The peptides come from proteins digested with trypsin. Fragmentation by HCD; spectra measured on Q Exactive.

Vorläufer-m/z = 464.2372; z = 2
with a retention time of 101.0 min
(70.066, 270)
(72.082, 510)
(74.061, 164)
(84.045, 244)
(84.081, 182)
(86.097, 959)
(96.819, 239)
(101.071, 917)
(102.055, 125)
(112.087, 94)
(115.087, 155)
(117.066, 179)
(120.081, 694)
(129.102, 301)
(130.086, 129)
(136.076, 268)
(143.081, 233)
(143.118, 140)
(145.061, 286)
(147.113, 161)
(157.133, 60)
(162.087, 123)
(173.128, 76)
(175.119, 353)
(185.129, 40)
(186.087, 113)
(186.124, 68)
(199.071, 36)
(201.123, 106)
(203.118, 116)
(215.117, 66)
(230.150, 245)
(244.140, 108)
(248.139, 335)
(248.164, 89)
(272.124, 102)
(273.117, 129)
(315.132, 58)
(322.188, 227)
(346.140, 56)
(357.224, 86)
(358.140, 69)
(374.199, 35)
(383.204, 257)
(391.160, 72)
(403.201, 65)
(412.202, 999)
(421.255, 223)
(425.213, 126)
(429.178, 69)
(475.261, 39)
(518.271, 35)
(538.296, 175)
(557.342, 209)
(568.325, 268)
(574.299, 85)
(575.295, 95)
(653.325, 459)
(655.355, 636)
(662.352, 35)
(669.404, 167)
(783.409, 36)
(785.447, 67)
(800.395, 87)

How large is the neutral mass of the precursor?
Computed: 926.460 Da. Method: (m/z − 1.00728) × 2.

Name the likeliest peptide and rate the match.
SGQSFVFR
Confidence: 99%
Other possibilities: none found

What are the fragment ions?
72.082 [V immonium], 84.045 [Q-NH3 immonium], 101.071 [Q immonium], 112.087 [R-NH3 immonium], 117.066 [a2], 120.081 [F immonium], 145.061 [b2], 175.119 [y1], 273.117 [b3], 322.188 [y2], 383.204 [y6-H2O++], 412.202 [y7-NH3++], 421.255 [y3], 568.325 [y4], 655.355 [y5], 783.409 [y6]